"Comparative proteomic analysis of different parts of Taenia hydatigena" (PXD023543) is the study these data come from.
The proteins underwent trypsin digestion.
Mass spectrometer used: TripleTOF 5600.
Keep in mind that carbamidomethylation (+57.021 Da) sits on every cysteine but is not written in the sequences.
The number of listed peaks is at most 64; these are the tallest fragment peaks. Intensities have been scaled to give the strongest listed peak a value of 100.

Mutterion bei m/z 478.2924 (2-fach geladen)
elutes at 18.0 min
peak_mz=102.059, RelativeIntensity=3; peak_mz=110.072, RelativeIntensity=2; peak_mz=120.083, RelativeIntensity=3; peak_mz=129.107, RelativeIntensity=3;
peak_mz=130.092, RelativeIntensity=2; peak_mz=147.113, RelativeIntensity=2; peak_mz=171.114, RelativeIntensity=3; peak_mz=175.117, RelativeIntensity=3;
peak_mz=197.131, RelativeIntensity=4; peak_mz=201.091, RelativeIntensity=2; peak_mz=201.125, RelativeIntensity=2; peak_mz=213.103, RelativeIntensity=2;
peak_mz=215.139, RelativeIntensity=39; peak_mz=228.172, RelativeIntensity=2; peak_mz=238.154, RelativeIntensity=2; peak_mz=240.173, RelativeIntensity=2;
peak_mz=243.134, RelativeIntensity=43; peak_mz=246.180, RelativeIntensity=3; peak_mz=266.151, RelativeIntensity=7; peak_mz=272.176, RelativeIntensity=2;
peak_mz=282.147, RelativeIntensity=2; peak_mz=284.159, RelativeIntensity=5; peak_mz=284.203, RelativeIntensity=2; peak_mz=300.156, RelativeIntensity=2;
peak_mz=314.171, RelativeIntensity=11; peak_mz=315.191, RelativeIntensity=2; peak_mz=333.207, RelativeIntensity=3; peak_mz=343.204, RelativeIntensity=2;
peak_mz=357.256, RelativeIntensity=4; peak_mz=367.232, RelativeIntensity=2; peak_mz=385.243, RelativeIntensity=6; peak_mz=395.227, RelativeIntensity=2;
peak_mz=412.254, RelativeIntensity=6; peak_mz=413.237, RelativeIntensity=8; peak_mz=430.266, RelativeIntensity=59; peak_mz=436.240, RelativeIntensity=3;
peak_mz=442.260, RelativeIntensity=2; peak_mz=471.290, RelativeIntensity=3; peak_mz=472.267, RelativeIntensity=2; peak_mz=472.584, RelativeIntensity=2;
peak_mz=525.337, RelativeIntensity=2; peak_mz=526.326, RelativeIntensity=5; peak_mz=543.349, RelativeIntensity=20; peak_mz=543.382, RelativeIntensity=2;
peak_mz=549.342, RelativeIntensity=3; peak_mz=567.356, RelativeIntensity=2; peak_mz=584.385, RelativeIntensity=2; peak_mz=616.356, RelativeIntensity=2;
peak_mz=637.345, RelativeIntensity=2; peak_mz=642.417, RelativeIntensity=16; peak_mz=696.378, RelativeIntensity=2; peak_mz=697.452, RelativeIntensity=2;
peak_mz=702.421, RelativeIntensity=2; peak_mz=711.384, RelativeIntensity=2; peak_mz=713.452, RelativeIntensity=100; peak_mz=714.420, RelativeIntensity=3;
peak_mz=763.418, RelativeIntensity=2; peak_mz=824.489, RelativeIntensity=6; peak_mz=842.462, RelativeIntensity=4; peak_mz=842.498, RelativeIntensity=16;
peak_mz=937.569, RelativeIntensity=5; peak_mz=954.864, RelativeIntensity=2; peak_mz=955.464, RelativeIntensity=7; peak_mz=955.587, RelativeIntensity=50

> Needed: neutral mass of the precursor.
It comes to 954.570 Da, via (m/z − 1.00728) × 2.

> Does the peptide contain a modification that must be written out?
No, there is none to report.

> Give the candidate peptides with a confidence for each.
LEAVIPSVK, probability 99%

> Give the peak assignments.
147.11: y1 | 246.18: y2 | 333.21: y3 | 430.27: y4 | 543.35: y5 | 272.18: y5(2+) | 642.42: y6 | 713.45: y7 | 842.50: y8 | 243.13: b2 | 314.17: b3 | 413.24: b4 | 526.33: b5 | 228.17: y2-18 | 412.25: y4-18 | 525.34: y5-18 | 824.49: y8-18 | 395.23: b4-18 | 215.14: a2 | 385.24: a4 | 955.59: prec | 171.11: internal AV | 266.15: internal PSV-18 | 282.15: internal EAV-18 | 284.16: internal PSV | 300.16: internal EAV

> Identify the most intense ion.
The peak at m/z 713.452 is the ion y7, which here means the last 7 residues (AVIPSVK), charge 1+.